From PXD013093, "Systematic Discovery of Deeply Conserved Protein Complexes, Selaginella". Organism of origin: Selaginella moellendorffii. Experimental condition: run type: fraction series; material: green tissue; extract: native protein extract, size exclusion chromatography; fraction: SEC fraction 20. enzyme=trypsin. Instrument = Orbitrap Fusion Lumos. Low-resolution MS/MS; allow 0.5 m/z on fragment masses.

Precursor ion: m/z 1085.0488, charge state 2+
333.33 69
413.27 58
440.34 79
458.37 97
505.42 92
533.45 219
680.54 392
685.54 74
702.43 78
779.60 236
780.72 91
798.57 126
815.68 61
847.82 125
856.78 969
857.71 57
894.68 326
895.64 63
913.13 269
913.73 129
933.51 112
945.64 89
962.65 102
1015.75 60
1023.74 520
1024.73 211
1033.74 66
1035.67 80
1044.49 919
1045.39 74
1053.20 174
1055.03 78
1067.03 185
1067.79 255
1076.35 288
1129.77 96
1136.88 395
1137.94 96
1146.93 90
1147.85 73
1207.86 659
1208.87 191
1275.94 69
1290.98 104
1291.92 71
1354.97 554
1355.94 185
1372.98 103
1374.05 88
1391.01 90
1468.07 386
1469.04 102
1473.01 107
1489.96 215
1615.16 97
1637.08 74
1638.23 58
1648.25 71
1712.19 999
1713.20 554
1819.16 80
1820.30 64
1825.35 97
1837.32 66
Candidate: QTDLPFLM[Oxidation]AIEDVFSITGR
Certainty: confident
Could also be: none
Formula: C97H153N23O31S | Monoisotopic mass: 2168.0824 Da | Precursor error: +0.3 ppm | Bond coverage: 13 of 18 | Precursor neutral mass: 2168.083 Da | Residues the ladder does not order: Q1-D3, S15-I16, T17-R19
Assigned peaks: y_15 = 1712.19 | y_15++ = 856.78 | y_11 = 1207.86 | y_15 iso1 = 1713.20 | y_12 = 1354.97 | y_9 = 1023.74 | y_10 = 1136.88 | y_6 = 680.54 | y_13 = 1468.07 | y_8 = 894.68 | prec-H2O++ = 1076.35 | y_16++ = 913.13 | y_7 = 779.60 | y_5 = 533.45 | b_13 = 1489.96 | y_9 iso1 = 1024.73 | y_11 iso1 = 1208.87 | y_12 iso1 = 1355.94 | b_7-NH3 = 798.57 | y_15-H2O++ = 847.82 | b_13-NH3 = 1473.01 | b_12-H2O = 1372.98 | b_8 = 962.65 | y_13 iso1 = 1469.04 | y_16 = 1825.35 | y_14 = 1615.16 | b_4 = 458.37 | b_10-NH3 = 1129.77 | y_10 iso1 = 1137.94 | y_7 iso1 = 780.72 | b_12 = 1391.01 | b_10 = 1146.93 | b_8-NH3 = 945.64 | b_12-H2O iso1 = 1374.05 | b_16-H2O = 1819.16 | b_4-H2O = 440.34 | b_6 = 702.43 | b_6-NH3 = 685.54 | b_14 = 1637.08 | b_10 iso1 = 1147.85 | y_3 = 333.33 | b_11 = 1275.94 | b_16 = 1837.32 | b_9 = 1033.74 | b_16-H2O iso1 = 1820.30 | y_8 iso1 = 895.64 | b_7 = 815.68 | b_9-H2O = 1015.75 | b_14 iso1 = 1638.23